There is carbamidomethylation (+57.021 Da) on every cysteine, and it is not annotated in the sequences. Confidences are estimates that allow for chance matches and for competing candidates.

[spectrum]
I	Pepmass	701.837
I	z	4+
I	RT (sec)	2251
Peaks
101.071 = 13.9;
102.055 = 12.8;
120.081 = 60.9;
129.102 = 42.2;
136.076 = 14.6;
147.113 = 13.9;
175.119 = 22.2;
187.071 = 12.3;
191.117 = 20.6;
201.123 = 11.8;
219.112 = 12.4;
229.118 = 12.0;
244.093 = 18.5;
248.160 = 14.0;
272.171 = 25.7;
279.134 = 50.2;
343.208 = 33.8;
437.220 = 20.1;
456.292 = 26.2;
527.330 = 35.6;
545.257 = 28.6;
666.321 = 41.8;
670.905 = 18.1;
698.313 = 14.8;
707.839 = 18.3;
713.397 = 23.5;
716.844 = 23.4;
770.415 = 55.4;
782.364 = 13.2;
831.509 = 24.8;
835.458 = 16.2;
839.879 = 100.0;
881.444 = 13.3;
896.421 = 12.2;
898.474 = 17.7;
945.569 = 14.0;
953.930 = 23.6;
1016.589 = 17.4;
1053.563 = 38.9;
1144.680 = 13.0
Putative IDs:
#1 VRQSRMDTDLETMDLDQGGEALAPR (99%)
PTMs: none
Monoisotopic mass: 2803.3229 Da
Intensity explained: 68%
Bond coverage: 15 of 24
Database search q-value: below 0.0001
Species: Homo sapiens
Stretches of unproven order: V1-D7, T8-D9, L10-E11, G19-E20
Peaks accounted for: 839.88 = b14 2+, 120.08 = b2-NH3 2+, 770.42 = y8, 666.32 = b11 2+, 527.33 = y5, 343.21 = y3, 545.26 = b9 2+, 456.29 = y4, 272.17 = y2, 953.93 = b16 2+, 713.40 = y7, 716.84 = b12 2+, 175.12 = y1, 437.22 = b7 2+, 244.09 = internal DQ, 707.84 = b12-H2O 2+, 898.47 = y9, 101.07 = Q immonium, 881.44 = y9-NH3, 782.36 = b13 2+, 102.06 = E immonium, 187.07 = internal GE, 896.42 = b15 2+, 229.12 = internal DL, 201.12 = internal DL-CO

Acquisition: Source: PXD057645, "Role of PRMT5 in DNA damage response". Sample organism: Homo sapiens. Recorded for this sample: treatment: untreated. Protease for the digest: trypsin. MS2 spectra: HCD, acquired on Orbitrap Exploris 240.